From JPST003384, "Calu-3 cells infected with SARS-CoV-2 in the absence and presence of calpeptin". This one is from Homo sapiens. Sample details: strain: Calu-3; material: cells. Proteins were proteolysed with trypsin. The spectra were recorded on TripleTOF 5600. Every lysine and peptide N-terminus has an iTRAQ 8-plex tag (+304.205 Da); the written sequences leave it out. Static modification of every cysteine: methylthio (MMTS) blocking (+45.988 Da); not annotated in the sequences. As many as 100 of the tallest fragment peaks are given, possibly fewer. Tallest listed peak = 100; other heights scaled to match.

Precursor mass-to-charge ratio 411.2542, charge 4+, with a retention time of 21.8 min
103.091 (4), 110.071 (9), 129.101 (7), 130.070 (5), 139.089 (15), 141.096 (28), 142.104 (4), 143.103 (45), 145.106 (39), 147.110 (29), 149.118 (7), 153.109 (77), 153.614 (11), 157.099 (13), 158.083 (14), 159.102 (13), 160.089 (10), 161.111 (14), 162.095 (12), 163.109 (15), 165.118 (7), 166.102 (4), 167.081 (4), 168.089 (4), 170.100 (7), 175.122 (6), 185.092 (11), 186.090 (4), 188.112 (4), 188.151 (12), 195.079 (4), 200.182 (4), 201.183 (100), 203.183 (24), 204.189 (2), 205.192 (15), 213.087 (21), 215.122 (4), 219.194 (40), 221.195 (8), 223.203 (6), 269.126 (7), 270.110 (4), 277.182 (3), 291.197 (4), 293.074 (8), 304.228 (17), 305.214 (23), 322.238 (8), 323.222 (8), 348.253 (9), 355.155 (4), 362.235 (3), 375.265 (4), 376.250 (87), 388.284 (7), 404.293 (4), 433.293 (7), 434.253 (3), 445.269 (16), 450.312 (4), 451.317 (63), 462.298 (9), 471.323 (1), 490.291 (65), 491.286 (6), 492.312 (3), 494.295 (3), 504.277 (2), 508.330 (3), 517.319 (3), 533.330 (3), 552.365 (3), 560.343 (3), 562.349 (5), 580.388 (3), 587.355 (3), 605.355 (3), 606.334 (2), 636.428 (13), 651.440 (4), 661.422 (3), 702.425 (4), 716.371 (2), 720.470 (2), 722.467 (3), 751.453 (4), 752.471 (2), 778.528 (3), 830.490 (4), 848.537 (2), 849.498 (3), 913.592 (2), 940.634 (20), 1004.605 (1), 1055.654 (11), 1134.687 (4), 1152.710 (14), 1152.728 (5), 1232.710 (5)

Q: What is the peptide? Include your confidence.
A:
  ANPDGKK | 0.95

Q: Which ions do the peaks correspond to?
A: 270.110 is int(PDG); 305.214 is tag ion; 348.253 is a1; 376.250 is b1; 451.317 is y1; 462.298 is a2; 490.291 is b2; 587.355 is b3; 605.355 is int(DGK); 940.634 is y3; 1055.654 is y4; 1134.687 is y5-18; 1152.728 is y5

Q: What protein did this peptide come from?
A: RNA-binding protein Raly (RALY, Q9UKM9), residues 217 to 223.